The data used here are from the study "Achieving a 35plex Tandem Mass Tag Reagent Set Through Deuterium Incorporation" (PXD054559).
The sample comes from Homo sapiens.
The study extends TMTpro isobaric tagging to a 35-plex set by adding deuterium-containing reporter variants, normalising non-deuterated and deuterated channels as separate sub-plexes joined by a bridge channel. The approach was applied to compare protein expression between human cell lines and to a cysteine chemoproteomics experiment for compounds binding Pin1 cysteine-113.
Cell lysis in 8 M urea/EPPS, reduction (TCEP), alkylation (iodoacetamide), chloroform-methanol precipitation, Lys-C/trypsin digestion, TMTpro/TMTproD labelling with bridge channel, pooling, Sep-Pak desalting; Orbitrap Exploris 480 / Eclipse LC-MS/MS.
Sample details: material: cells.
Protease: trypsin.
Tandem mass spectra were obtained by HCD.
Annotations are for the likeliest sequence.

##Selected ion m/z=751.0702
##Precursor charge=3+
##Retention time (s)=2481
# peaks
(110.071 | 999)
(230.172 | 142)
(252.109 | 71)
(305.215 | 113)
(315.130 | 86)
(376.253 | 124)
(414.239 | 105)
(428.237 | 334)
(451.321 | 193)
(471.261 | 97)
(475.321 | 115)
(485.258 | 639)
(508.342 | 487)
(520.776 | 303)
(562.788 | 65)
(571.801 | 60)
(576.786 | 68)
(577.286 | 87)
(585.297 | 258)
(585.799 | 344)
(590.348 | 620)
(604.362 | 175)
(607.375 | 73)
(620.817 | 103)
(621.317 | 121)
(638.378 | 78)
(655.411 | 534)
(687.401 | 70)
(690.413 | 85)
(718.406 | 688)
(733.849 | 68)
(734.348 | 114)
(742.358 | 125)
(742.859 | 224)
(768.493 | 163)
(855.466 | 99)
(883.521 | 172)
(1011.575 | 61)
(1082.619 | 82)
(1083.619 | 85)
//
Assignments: 451.321 y1, 508.342 y2, 655.411 y3, 768.493 y4, 883.521 y5, 1011.575 y6, 1082.619 y7, 376.253 b1, 475.321 b2, 590.348 b3, 718.406 b4, 855.466 b5, 428.237 b5^2, 485.258 b6^2, 520.776 b7^2, 585.297 b8^2, 620.817 b9^2, 742.358 b11^2, 638.378 y3-NH3, 576.786 b8-NH3^2, 733.849 b11-NH3^2, 690.413 a4, 252.109 internal HN, 315.130 internal NAE, 110.071 imm H, 305.215 tag ion, 577.286 b8-NH3^2 M+1, 585.799 b8^2 M+1, 621.317 b9^2 M+1, 734.348 b11-NH3^2 M+1, 742.859 b11^2 M+1, 1083.619 y7 M+1
Proposed peptide: [TMTpro]-AVDQHNAEAQDIFGK[TMTpro] [almost certain, 99%]
Modifications: a TMTpro tag on the N-terminus and a TMTpro tag on K15
Calculated mass: 2250.1890 Da
Precursor mass error: -0.1 ppm
Share of listed intensity explained: 91%
Bonds covered: 14 of 14
Species: Homo sapiens
Precursor neutral mass: 2250.189 Da
Order not shown by the fragments: none